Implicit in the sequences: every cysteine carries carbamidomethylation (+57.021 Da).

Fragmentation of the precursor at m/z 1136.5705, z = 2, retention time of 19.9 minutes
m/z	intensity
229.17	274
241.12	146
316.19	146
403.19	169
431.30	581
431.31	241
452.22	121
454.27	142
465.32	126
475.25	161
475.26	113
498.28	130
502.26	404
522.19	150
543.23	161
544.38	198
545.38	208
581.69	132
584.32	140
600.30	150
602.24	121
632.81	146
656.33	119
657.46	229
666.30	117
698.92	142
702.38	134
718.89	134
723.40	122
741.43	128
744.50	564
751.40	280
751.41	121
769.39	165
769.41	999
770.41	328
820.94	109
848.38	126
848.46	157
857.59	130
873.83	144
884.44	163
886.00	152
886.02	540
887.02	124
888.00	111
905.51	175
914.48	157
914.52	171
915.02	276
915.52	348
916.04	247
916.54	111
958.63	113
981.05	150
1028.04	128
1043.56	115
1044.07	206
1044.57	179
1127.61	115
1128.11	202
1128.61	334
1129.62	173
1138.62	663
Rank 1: SVEEGPGINDDGSGTISLLNVAK - 99%
Formula: C95H158N26O38; Intensity explained: 39%; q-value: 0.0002; From protein: Aminopeptidase Y (APE3, P37302); Residues: 317-339; Precursor neutral mass: 2271.126 Da; Cleavage: one end was not made by the enzyme; Order taken from the database: S1-V2, P6-G7, N9-G14, N20-K23
Fragment assignments: 316.19 -> b3, 431.30 -> y4, 502.26 -> b5, 544.38 -> y5, 656.33 -> b7, 657.46 -> y6, 741.43 -> a8, 744.50 -> y7, 751.40 -> b8-H2O, 769.41 -> b8, 770.41 -> b8 M+1, 857.59 -> y8, 886.02 -> y18(2+), 914.52 -> y19(2+), 958.63 -> y9, 1043.56 -> y21(2+), 1127.61 -> p-H2O(2+)

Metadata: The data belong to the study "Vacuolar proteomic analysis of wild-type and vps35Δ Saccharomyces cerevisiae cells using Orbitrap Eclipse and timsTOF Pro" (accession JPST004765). The biological material was derived from Saccharomyces cerevisiae. Sample details: strain: BY4741; material: isolated vacuoles; genotype: wild type; time: stationary phase. The protease used was trypsin. Fragment masses are of low resolution, good to about 0.5 m/z.